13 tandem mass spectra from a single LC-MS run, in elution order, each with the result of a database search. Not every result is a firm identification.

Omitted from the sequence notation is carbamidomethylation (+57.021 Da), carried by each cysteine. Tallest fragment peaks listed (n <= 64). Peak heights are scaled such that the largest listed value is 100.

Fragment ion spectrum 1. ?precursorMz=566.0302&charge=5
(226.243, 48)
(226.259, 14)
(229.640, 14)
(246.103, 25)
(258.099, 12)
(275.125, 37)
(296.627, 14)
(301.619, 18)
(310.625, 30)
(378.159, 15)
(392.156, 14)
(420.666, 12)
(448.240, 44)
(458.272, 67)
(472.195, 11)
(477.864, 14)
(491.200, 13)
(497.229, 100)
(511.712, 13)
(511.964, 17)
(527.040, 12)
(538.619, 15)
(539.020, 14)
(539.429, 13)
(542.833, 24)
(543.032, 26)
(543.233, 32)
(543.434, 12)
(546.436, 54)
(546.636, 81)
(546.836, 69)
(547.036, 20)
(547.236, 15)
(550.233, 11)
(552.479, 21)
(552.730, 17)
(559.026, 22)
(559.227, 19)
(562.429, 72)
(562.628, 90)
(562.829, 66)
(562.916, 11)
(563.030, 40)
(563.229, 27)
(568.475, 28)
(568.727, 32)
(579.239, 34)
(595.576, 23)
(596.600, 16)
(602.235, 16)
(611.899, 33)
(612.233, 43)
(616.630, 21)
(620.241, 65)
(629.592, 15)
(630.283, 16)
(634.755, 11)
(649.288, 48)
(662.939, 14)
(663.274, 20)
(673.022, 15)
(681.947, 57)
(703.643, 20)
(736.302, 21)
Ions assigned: 458.272 -> y4, 229.640 -> y4²⁺, 497.229 -> y8²⁺, 477.864 -> y11³⁺ +DRS[Phospho], 595.576 -> y14³⁺ +HSE, 662.939 -> y16³⁺ +TT, 681.947 -> y17³⁺ +G, 736.302 -> y18³⁺ +Y, 538.619 -> y22⁵⁺, 275.125 -> b2 +HH, 491.200 -> b4 +ES, 246.103 -> b4²⁺, 620.241 -> b5 +E, 310.625 -> b5²⁺, 392.156 -> b6²⁺ +Y, 420.666 -> b7²⁺ +G, 611.899 -> b15³⁺, 448.240 -> y8-H3PO4²⁺, 602.235 -> b5-H2O, 301.619 -> b5-H2O²⁺, 546.436 -> precursor-H3PO4⁵⁺, 562.429 -> precursor-H2O⁵⁺, 562.628 -> precursor-NH3⁵⁺, 546.636 -> precursor-H3PO4⁵⁺+i, 546.836 -> precursor-H3PO4⁵⁺+2i, 547.036 -> precursor-H3PO4⁵⁺+3i, 562.829 -> precursor-NH3⁵⁺+i, 563.030 -> precursor-NH3⁵⁺+2i, 563.229 -> precursor-NH3⁵⁺+3i, 612.233 -> b15³⁺+i, 663.274 -> y16³⁺+i
Shortlist:
- HHESEYGTTHSEDRS[Phospho]PRDS[Phospho]PVSR, probability 0.65
- HHESEYGTTHS[Phospho]EDRSPRDS[Phospho]PVSR, probability 0.10
Positional isomers that this scan does not fully resolve.

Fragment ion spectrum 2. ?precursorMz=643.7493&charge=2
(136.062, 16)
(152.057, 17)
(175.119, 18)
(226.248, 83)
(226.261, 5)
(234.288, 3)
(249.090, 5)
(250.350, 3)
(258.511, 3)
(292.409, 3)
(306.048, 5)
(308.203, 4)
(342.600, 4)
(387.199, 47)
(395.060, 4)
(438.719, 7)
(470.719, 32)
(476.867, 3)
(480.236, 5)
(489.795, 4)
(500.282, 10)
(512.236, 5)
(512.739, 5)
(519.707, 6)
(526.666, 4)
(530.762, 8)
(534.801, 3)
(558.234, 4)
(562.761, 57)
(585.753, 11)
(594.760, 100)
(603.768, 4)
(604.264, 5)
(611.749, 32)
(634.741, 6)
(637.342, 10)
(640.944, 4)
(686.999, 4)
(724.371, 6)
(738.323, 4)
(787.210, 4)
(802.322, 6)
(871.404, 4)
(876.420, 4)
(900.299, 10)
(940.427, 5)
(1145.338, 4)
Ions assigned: 175.119 -> y1 +R, 387.199 -> y3 +PD, 500.282 -> y4 +L, 637.342 -> y5 +H, 724.371 -> y6 +S, 871.404 -> y7 +M[Oxidation], 519.707 -> y8²⁺ +S[Phospho], 249.090 -> b2 +TM[Oxidation], 787.210 -> b6, 900.299 -> b7 +L, 940.427 -> y8-H3PO4, 470.719 -> y8-H3PO4²⁺, 802.322 -> b7-H3PO4, 594.760 -> precursor-H3PO4²⁺, 611.749 -> precursor-CH4SO²⁺, 634.741 -> precursor-H2O²⁺
Shortlist:
- TM[Oxidation]S[Phospho]M[Oxidation]SHLPDR, probability 0.99

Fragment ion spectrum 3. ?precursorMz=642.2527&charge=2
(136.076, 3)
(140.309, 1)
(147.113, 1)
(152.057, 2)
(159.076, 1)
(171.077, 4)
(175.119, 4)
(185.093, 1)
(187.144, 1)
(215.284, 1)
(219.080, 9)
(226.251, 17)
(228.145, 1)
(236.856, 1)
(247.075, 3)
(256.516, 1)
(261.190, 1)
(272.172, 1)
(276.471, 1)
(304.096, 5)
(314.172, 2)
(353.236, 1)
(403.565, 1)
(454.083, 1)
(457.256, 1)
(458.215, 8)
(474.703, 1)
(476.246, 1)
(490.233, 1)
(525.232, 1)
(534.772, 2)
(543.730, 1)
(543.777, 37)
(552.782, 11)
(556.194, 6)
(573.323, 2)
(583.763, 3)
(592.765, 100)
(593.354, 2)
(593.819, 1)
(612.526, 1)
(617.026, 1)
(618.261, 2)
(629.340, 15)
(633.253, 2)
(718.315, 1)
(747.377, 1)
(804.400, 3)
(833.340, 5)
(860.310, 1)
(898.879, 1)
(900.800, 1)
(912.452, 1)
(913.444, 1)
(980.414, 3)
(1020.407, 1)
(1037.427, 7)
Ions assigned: 147.113 -> y1 +K, 718.315 -> y6, 833.340 -> y7 +D, 980.414 -> y8 +F, 1037.427 -> y9 +G, 247.075 -> b2 +DM, 304.096 -> b3 +G, 1020.407 -> y9-NH3, 219.080 -> a2, 633.253 -> precursor-H2O²⁺
Shortlist:
- DMGFDDNNNNK, probability 0.90

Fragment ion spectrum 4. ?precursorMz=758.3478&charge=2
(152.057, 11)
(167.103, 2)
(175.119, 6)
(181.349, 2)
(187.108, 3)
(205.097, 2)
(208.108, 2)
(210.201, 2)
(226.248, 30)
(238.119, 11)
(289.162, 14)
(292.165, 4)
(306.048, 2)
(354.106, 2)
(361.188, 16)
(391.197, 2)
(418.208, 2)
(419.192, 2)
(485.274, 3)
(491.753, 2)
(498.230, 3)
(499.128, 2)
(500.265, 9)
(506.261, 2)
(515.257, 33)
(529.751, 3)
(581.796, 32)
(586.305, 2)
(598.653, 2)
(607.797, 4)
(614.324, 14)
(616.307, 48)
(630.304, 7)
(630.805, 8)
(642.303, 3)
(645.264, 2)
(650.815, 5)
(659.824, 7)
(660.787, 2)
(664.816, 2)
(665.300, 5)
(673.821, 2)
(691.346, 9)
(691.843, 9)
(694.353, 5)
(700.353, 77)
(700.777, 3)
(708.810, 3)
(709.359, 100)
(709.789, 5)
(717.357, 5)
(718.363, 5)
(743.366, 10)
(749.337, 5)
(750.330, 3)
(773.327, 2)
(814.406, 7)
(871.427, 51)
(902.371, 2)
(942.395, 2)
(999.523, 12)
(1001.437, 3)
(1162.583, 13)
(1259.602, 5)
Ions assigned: 175.119 -> y1 +R, 289.162 -> y2 +N, 418.208 -> y3 +E, 515.257 -> y4 +P, 614.324 -> y5 +V, 743.366 -> y6 +E, 814.406 -> y7 +A, 871.427 -> y8 +G, 999.523 -> y9 +K, 500.265 -> y9²⁺, 1162.583 -> y10 +Y, 581.796 -> y10²⁺, 665.300 -> y11²⁺ +S[Phospho], 708.810 -> y12²⁺ +S, 187.108 -> b2 +VS, 354.106 -> b3 +S[Phospho], 645.264 -> b5 +YK, 773.327 -> b7 +GA, 902.371 -> b8 +E, 1001.437 -> b9 +V, 498.230 -> y4-NH3, 491.753 -> y9-NH3²⁺, 616.307 -> y11-H3PO4²⁺, 659.824 -> y12-H3PO4²⁺, 419.192 -> b4-H3PO4, 709.359 -> precursor-H3PO4²⁺, 749.337 -> precursor-H2O²⁺, 292.165 -> int(YK)
Shortlist:
- VSS[Phospho]YKGAEVPENR, probability 0.99

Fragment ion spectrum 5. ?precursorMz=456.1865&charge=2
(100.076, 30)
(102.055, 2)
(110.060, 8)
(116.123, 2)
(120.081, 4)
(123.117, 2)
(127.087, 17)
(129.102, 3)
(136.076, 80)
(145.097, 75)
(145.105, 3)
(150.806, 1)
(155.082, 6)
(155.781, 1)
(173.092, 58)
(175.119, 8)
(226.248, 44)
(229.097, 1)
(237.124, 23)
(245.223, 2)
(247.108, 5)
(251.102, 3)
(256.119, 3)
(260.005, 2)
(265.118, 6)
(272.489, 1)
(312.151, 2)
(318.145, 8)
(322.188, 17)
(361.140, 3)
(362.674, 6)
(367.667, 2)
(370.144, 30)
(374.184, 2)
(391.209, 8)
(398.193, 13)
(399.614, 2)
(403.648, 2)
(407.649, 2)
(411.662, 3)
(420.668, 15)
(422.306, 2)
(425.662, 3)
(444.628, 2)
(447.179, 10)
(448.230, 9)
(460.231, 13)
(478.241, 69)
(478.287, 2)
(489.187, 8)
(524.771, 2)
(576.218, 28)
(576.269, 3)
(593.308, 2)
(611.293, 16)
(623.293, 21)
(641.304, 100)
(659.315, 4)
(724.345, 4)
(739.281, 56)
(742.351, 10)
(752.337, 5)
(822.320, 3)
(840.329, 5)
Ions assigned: 175.119 -> y1 +R, 322.188 -> y2 +F, 489.187 -> y3 +S[Phospho], 576.218 -> y4 +S, 739.281 -> y5 +Y, 370.144 -> y5²⁺, 840.329 -> y6 +T, 420.668 -> y6²⁺, 173.092 -> b2 +AT, 391.209 -> y3-H3PO4, 478.241 -> y4-H3PO4, 641.304 -> y5-H3PO4, 361.140 -> y5-H2O²⁺, 742.351 -> y6-H3PO4, 822.320 -> y6-H2O, 411.662 -> y6-H2O²⁺, 155.082 -> b2-H2O, 318.145 -> b3-H2O, 145.097 -> a2, 447.179 -> precursor-H2O²⁺, 237.124 -> int(TY-CO), 247.108 -> int(TY-H2O), 251.102 -> int(YS), 265.118 -> int(TY), 120.081 -> immonium F, 136.076 -> immonium Y
Shortlist:
- ATYSS[Phospho]FR, probability 0.98

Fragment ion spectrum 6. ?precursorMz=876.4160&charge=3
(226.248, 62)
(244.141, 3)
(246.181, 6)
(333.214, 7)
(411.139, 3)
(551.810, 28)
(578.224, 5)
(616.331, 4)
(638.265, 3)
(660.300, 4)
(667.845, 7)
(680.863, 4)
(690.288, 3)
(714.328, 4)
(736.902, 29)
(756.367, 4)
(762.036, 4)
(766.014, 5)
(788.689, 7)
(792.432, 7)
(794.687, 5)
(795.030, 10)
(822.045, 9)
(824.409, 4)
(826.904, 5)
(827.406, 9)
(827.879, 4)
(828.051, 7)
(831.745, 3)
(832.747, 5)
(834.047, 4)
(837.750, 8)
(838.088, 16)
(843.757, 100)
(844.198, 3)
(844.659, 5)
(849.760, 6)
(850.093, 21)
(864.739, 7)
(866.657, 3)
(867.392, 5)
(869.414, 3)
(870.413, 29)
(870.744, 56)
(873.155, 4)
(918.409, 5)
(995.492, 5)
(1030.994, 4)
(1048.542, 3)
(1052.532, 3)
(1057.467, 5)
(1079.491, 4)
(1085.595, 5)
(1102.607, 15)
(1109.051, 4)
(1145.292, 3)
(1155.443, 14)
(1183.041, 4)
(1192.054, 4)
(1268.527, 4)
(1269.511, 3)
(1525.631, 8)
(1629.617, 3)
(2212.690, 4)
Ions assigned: 246.181 -> y2 +VK, 333.214 -> y3 +S, 792.432 -> y8, 1102.607 -> y11 +PGR, 551.810 -> y11²⁺, 616.331 -> y12²⁺ +E, 736.902 -> y14²⁺ +IQ, 995.492 -> y19²⁺, 1109.051 -> y21²⁺ +NL, 244.141 -> b2 +SR, 411.139 -> b3 +S[Phospho], 638.265 -> b5 +NL, 1155.443 -> b10, 578.224 -> b10²⁺, 1268.527 -> b11 +I, 1525.631 -> b13 +QE, 918.409 -> b16²⁺ +PGR, 1079.491 -> b20²⁺, 1057.467 -> b10-H3PO4, 690.288 -> b12-NH3²⁺, 714.328 -> b13-H3PO4²⁺, 869.414 -> b16-H3PO4²⁺, 843.757 -> precursor-H3PO4³⁺, 870.413 -> precursor-H2O³⁺, 870.744 -> precursor-NH3³⁺
Shortlist:
- SRS[Phospho]NLSNNSDIQEPGRPPAGHSVK, probability 0.80
- S[Phospho]RSNLSNNSDIQEPGRPPAGHSVK, probability 0.10
Positional isomers that this scan does not fully resolve.

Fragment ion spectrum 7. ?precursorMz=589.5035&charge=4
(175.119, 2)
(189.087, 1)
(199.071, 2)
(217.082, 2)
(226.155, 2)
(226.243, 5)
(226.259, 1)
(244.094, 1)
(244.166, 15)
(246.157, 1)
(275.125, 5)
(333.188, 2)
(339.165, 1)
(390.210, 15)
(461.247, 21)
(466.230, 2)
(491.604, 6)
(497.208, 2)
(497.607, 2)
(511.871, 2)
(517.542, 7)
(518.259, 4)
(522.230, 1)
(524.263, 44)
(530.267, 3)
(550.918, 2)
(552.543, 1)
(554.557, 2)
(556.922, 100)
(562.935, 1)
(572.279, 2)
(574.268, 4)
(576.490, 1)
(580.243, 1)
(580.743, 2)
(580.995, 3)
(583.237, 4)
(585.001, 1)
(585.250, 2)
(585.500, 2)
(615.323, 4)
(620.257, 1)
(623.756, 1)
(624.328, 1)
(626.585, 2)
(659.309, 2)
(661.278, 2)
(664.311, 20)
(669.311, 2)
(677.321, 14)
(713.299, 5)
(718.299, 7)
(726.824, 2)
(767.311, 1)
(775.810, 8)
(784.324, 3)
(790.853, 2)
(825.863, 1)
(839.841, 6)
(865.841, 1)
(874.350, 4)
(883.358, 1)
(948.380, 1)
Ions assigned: 175.119 -> y1 +R, 246.157 -> y2 +A, 333.188 -> y3 +S, 390.210 -> y4 +G, 461.247 -> y5 +A, 677.321 -> y7 +SE, 339.165 -> y7²⁺, 275.125 -> b2 +HH, 497.208 -> b7²⁺, 661.278 -> b11²⁺, 718.299 -> b12²⁺ +N, 775.810 -> b13²⁺ +D, 517.542 -> b13³⁺, 839.841 -> b14²⁺ +Q, 883.358 -> b15²⁺ +S, 572.279 -> y6-H2O, 659.309 -> y7-H2O, 580.243 -> b9-H2O²⁺, 580.743 -> b9-NH3²⁺, 623.756 -> b10-H2O²⁺, 669.311 -> b12-H3PO4²⁺, 726.824 -> b13-H3PO4²⁺, 790.853 -> b14-H3PO4²⁺, 874.350 -> b15-H2O²⁺, 585.001 -> precursor-H2O⁴⁺, 585.250 -> precursor-NH3⁴⁺, 585.500 -> precursor-NH3⁴⁺+i
Shortlist:
- HHT[Phospho]FSFRPSSGNDQSEAGSAR, probability 0.40
- HHTFS[Phospho]FRPSSGNDQSEAGSAR, probability 0.35
- HHTFSFRPSS[Phospho]GNDQSEAGSAR, probability 0.10
- HHTFSFRPS[Phospho]SGNDQSEAGSAR, probability 0.10
Positional isomers that this scan does not fully resolve.

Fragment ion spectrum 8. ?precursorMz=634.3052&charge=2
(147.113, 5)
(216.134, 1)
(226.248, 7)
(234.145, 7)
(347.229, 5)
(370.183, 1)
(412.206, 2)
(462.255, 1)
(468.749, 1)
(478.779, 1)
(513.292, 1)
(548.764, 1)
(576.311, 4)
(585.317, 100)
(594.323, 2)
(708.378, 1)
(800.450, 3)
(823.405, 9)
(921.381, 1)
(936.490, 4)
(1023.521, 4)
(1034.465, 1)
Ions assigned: 147.113 -> y1 +K, 234.145 -> y2 +S, 347.229 -> y3 +L, 462.255 -> y4 +D, 800.450 -> y7 +PQL, 478.779 -> y8²⁺ +R, 921.381 -> b8, 1034.465 -> b9 +L, 216.134 -> y2-H2O, 513.292 -> y9-H3PO4²⁺, 370.183 -> b4-H3PO4, 708.378 -> b7-H3PO4, 823.405 -> b8-H3PO4, 412.206 -> b8-H3PO4²⁺, 936.490 -> b9-H3PO4, 468.749 -> b9-H3PO4²⁺, 1023.521 -> b10-H3PO4, 585.317 -> precursor-H3PO4²⁺
Shortlist:
- SGS[Phospho]RPQLDLSK, probability 0.80
- S[Phospho]GSRPQLDLSK, probability 0.15
Positional isomers that this scan does not fully resolve.

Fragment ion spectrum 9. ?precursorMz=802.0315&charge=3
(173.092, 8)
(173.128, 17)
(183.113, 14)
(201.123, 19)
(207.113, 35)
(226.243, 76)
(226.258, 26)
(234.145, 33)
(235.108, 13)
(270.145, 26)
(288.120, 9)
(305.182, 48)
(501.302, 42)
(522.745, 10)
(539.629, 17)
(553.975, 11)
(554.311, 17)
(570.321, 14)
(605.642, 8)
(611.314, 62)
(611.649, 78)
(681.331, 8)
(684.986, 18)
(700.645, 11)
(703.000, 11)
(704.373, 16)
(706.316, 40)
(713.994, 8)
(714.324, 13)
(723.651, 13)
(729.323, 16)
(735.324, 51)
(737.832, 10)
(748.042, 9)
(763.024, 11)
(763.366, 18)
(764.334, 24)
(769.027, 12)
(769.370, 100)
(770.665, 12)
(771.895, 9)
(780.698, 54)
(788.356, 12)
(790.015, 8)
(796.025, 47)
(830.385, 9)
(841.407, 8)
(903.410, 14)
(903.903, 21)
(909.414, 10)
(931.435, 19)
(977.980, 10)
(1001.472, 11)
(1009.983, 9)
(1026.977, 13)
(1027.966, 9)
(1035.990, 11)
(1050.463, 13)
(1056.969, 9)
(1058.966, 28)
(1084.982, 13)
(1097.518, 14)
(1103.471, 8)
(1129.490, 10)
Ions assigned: 234.145 -> y2 +SK, 305.182 -> y3 +A, 501.302 -> y5 +PV, 522.745 -> y9²⁺, 909.414 -> y16²⁺, 1058.966 -> y19²⁺ +PSD, 706.316 -> y19³⁺, 735.324 -> y20³⁺ +S, 764.334 -> y21³⁺ +S, 201.123 -> b2 +LS, 830.385 -> b8, 931.435 -> b9 +T, 1050.463 -> b19²⁺, 1129.490 -> b21²⁺ +AS, 570.321 -> y6-H3PO4, 1009.983 -> y19-H3PO4²⁺, 183.113 -> b2-H2O, 270.145 -> b3-H2O, 1097.518 -> b11-H2O, 903.410 -> b17-H3PO4²⁺, 1001.472 -> b19-H3PO4²⁺, 173.128 -> a2, 769.370 -> precursor-H3PO4³⁺, 780.698 -> precursor-CH4SO³⁺, 796.025 -> precursor-H2O³⁺
Shortlist:
- LSSPSDKDTPSMNTM[Oxidation]KS[Phospho]PVASK, probability 0.70
- LSSPSDKDTPSM[Oxidation]NTMKS[Phospho]PVASK, probability 0.25
Positional isomers that this scan does not fully resolve.

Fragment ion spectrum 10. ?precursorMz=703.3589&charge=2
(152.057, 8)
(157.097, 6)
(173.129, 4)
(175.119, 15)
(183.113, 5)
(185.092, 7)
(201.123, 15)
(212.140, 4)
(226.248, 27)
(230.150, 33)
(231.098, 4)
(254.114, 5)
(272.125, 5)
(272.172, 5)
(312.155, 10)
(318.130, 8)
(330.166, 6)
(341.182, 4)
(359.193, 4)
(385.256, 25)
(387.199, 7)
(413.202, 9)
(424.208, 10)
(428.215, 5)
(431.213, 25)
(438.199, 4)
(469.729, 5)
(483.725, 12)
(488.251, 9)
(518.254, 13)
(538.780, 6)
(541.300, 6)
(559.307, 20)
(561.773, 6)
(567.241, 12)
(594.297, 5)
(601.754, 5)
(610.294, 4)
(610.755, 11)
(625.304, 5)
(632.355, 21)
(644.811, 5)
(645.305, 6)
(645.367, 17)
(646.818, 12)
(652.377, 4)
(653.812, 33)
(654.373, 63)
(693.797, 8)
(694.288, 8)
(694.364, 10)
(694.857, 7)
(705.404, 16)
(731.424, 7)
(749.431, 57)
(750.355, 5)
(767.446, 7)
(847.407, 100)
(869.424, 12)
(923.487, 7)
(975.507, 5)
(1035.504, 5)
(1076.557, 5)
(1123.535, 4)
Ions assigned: 175.119 -> y1 +R, 385.256 -> y3 +PL, 750.355 -> y6 +PTS[Phospho], 847.407 -> y7 +P, 424.208 -> y7²⁺, 975.507 -> y8 +K, 488.251 -> y8²⁺, 1076.557 -> y9 +T, 538.780 -> y9²⁺, 646.818 -> y11²⁺ +SE, 201.123 -> b2 +IS, 330.166 -> b3 +E, 431.213 -> b4 +T, 559.307 -> b5 +K, 652.377 -> y6-H3PO4, 749.431 -> y7-H3PO4, 594.297 -> y10-H2O²⁺, 183.113 -> b2-H2O, 312.155 -> b3-H2O, 413.202 -> b4-H2O, 541.300 -> b5-H2O, 923.487 -> b9-H3PO4, 173.129 -> a2, 654.373 -> precursor-H3PO4²⁺, 212.140 -> int(TK-H2O), 230.150 -> int(TK), 231.098 -> int(ET), 318.130 -> int(SET), 341.182 -> int(ETK-H2O), 359.193 -> int(ETK)
Shortlist:
- ISETKPPTS[Phospho]PLR, probability 0.95
- ISETKPPT[Phospho]SPLR, probability 0.05
Positional isomers that this scan does not fully resolve.

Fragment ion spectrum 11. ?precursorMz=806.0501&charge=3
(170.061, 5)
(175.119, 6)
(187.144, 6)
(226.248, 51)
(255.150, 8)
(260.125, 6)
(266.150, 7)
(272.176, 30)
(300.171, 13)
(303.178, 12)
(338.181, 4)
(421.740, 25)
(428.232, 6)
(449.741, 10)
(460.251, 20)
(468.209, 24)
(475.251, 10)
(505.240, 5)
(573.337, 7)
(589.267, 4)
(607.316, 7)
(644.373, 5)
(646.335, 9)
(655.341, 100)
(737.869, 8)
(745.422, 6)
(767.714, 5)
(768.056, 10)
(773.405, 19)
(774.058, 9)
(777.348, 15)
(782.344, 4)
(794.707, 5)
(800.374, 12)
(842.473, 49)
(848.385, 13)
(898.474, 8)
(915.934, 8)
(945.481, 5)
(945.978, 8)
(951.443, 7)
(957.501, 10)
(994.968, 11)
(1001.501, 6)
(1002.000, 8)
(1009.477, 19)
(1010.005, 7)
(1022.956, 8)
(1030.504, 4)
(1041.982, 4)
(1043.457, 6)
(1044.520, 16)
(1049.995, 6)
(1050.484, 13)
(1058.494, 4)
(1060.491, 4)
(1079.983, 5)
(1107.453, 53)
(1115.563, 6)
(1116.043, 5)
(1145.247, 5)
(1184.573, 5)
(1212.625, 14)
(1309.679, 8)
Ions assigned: 175.119 -> y1 +R, 460.251 -> y4 +PST, 573.337 -> y5 +L, 644.373 -> y6 +A, 745.422 -> y7 +T, 842.473 -> y8 +P, 421.740 -> y8²⁺, 957.501 -> y9 +D, 1115.563 -> y11 +AS, 1212.625 -> y12 +P, 1309.679 -> y13 +P, 655.341 -> y13²⁺, 338.181 -> b3 +SLH, 1107.453 -> b9, 646.335 -> y13-H2O²⁺, 1009.477 -> b9-H3PO4, 1043.457 -> b9-CH4SO, 505.240 -> b9-H3PO4²⁺, 800.374 -> precursor-NH3³⁺, 266.150 -> int(PPA), 468.209 -> int(PPASD)
Shortlist:
- SLHIS[Phospho]M[Oxidation]NLDPPASDPTALPSTR, probability 0.85
- S[Phospho]LHISM[Oxidation]NLDPPASDPTALPSTR, probability 0.15
Positional isomers that this scan does not fully resolve.

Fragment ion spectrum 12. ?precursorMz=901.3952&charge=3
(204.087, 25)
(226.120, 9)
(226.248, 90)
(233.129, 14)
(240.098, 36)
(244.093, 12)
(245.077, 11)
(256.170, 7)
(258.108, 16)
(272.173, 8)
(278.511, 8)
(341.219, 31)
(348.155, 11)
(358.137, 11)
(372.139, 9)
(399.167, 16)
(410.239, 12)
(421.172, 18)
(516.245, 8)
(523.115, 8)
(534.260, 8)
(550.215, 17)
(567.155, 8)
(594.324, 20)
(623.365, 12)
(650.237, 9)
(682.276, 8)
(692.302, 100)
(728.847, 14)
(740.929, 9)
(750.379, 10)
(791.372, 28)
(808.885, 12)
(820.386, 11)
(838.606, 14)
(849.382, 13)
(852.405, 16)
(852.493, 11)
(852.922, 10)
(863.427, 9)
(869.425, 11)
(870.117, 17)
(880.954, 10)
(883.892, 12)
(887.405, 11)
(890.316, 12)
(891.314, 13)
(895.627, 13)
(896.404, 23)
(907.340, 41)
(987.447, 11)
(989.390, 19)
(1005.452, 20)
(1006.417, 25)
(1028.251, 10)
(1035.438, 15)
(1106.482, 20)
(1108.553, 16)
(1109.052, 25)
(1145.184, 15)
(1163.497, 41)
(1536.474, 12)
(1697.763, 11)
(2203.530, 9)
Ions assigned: 341.219 -> y3 +PPK, 692.302 -> y6 +PSS[Phospho], 791.372 -> y7 +V, 1035.438 -> y9 +DE, 1106.482 -> y10 +A, 1163.497 -> y11 +G, 258.108 -> b2 +[Acetyl]-SQ, 421.172 -> b3 +Y, 550.215 -> b4 +E, 907.340 -> b7 +NNE, 1006.417 -> b8 +V, 410.239 -> y4-H3PO4, 594.324 -> y6-H3PO4, 240.098 -> b2-H2O, 890.316 -> b7-NH3, 989.390 -> b8-NH3, 244.093 -> int(EN), 245.077 -> int(DE), 348.155 -> int(PYS), 358.137 -> int(ENN), 534.260 -> int(PYSSV), 891.314 -> b7-NH3+i
Shortlist:
- [Acetyl]-SQYENNEVPYSSVGADEVPSS[Phospho]PPK, probability 0.85

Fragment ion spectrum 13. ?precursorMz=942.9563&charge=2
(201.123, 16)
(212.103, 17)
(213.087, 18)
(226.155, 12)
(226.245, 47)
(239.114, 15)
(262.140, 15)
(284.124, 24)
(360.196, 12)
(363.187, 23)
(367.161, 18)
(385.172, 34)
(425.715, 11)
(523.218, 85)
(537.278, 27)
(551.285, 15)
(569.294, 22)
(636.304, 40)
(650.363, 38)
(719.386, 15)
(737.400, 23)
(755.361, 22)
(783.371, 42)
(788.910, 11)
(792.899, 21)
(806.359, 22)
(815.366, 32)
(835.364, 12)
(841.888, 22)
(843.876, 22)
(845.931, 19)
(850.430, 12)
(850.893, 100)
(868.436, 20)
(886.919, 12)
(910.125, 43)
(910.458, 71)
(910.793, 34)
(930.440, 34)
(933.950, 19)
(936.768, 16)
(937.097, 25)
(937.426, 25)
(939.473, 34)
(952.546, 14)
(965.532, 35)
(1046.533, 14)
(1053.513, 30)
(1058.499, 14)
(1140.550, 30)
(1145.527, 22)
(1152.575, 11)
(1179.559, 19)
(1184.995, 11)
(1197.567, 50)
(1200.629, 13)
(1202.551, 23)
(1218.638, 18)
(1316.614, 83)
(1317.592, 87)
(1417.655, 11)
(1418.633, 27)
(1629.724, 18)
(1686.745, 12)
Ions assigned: 965.532 -> y9, 1316.614 -> y12 +PSS[Phospho], 1417.655 -> y13 +T, 850.893 -> y16²⁺ +PDA, 569.294 -> b6, 1218.638 -> y12-H3PO4, 841.888 -> y16-H2O²⁺, 551.285 -> b6-H2O, 933.950 -> precursor-H2O²⁺, 284.124 -> int(APD), 385.172 -> int(PDAT)
Shortlist:
- IAPDATPSS[Phospho]PSSSLSLFK, probability 0.50
- IAPDATPS[Phospho]SPSSSLSLFK, probability 0.05
Positional isomers that this scan does not fully resolve.

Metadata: Sample species: Arabidopsis thaliana. Recorded for this sample: strain: Col-0; genotype: wild type; material: root; treatment: abscisic acid (ABA); dose: 50 µM; time: 0 min; extract: phosphopeptide enrichment (HAMMOC). Enzyme: trypsin. Fragmentation by HCD; spectra measured on Q Exactive.